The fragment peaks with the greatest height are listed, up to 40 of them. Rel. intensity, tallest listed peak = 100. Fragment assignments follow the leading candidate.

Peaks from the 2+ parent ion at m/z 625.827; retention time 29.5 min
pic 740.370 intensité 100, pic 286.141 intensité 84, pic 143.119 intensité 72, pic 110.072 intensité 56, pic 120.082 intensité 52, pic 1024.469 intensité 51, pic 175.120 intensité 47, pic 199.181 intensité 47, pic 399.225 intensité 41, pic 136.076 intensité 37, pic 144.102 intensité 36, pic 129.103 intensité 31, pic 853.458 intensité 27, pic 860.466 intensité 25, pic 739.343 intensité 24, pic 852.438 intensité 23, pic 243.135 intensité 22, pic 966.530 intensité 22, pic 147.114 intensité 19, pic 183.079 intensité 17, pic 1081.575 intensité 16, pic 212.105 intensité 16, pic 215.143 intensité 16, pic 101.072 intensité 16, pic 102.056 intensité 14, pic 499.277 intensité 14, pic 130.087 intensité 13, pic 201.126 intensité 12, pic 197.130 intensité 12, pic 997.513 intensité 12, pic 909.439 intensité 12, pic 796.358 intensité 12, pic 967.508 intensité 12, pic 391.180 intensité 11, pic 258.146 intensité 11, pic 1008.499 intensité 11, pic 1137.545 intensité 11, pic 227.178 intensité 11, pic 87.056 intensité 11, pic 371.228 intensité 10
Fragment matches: y(1) = 175.12, y(6) = 739.34, y(7) = 852.44, y(9) = 1024.47, y(10) = 1137.55, b(2) = 227.18, b(4) = 399.23, a(2) = 199.18, a(4) = 371.23, LGD internal = 286.14, N immonium = 87.06, F immonium = 120.08
Call: ILGDINSDFTR
Probability correct: 30%
Could also be: [Formyl]-GPAHC[Carbamidomethyl]LLLGER - 25%
Measured neutral mass: 1249.639 Da

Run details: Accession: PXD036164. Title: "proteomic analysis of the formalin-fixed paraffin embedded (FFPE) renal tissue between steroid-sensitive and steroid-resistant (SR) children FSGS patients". Sample: Homo sapiens. FFPE sections deparaffinized (xylene, ethanol series), lysed/reduced/alkylated at 99°C, trypsin digested, C18 desalted; EASY-nLC 1200 C18 75 min gradient on Q Exactive HF-X, DDA, HCD. Conditions of this sample: material: kidney biopsy, formalin-fixed paraffin-embedded; clinical group: focal segmental glomerulosclerosis (children). The protein sample was treated with trypsin for digestion. How were the ions fragmented? By HCD.